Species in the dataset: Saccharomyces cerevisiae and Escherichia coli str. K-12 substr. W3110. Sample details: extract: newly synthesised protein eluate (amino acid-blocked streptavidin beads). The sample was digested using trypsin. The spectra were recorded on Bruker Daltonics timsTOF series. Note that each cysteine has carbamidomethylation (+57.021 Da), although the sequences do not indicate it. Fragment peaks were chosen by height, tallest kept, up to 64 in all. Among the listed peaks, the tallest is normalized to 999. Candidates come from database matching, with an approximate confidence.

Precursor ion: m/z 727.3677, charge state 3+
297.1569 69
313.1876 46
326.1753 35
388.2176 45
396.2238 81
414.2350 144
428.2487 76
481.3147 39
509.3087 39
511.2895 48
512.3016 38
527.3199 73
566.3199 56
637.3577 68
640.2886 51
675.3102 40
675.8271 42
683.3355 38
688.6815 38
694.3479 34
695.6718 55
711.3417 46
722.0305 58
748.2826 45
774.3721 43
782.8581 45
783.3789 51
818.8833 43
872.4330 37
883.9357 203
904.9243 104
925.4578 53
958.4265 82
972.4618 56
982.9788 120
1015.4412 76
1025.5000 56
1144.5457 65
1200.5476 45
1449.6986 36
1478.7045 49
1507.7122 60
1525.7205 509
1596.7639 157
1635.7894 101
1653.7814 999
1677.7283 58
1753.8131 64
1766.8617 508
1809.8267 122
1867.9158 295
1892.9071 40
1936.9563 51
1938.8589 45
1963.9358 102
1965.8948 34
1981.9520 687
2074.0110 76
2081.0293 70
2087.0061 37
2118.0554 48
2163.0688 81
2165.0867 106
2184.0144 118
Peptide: VVNTLGAPIDGKGPLDHDGFSA
ID confidence: very strong, 99%
Calculated monoisotopic mass: 2179.0909 Da
Explained intensity: 72%
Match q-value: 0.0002
Organism: Escherichia coli
Measured neutral mass: 2179.081 Da
Specificity: one end was not made by the enzyme
Residues the ladder does not order: P8-D10, G11-K12, P14-L15, D16-A22
Assignments: 1653.7814 [y17], 1981.9520 [y20], 1525.7205 [y15], 1766.8617 [y18], 1867.9158 [y19], 883.9357 [y18^2+], 1596.7639 [y16], 414.2350 [b4], 982.9788 [y20-NH3^2+], 1963.9358 [y20-H2O], 1635.7894 [y17-H2O], 958.4265 [y9], 396.2238 [b4-H2O], 428.2487 [int(VNTL)], 1015.4412 [y10], 2074.0110 [b21-NH3], 527.3199 [b5], 2081.0293 [y21], 637.3577 [b7-H2O], 1507.7122 [y15-H2O], 566.3199 [b6-H2O], 925.4578 [y19-H2O^2+], 511.2895 [int(PIDGK)], 313.1876 [b3], 748.2826 [y7], 1200.5476 [y12], 818.8833 [y17-NH3^2+], 509.3087 [b5-H2O], 694.3479 [y21^3+]